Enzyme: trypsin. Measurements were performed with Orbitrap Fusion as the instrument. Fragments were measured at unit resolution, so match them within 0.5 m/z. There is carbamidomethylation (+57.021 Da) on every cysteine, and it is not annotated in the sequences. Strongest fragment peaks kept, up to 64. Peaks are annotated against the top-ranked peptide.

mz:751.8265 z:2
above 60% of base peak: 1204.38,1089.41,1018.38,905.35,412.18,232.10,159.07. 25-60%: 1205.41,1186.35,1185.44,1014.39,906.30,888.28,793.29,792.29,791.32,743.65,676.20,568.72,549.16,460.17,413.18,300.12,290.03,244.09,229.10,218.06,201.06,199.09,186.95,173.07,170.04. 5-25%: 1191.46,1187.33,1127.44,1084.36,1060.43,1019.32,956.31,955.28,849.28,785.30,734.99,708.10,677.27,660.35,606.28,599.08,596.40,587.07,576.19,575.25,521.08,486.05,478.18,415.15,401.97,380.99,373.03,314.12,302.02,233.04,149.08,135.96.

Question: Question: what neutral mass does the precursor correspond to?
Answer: Subtract 1.00728 from the m/z and multiply the result by 2: 1501.638 Da.

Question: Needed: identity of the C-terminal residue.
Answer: Residue: lysine (K).

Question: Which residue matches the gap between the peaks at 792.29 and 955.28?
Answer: The gap comes to 162.99. The residue that fits is tyrosine (Y), residue mass 163.06.

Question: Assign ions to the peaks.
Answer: 244.09 y2+ +PK; 412.18 y4+ +PA; 575.25 y5+ +Y; 792.29 y7+ +GC; 955.28 y8+ +Y; 478.18 y8++; 1084.36 y9+ +E; 1185.44 y10+ +T; 300.12 b2-H2O+; 290.03 a2+; 135.96 immonium Y; 413.18 y4+ isotope; 793.29 y7+ isotope

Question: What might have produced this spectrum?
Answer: WMTEYGCYPAPK
Confidence in the match: firm

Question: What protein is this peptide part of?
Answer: 4-hydroxybenzoate brominase (decarboxylating) (Tery_3826, Q10Y04), residues 58 to 69.

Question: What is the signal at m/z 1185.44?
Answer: The ion observed at m/z 1185.44 is y10+. It represents the last 10 residues (TEYGCYPAPK), charge 1+.

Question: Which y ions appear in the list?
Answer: y2, y4, y5, y7, y8, y9 and y10.

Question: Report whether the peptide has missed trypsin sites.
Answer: The peptide contains none.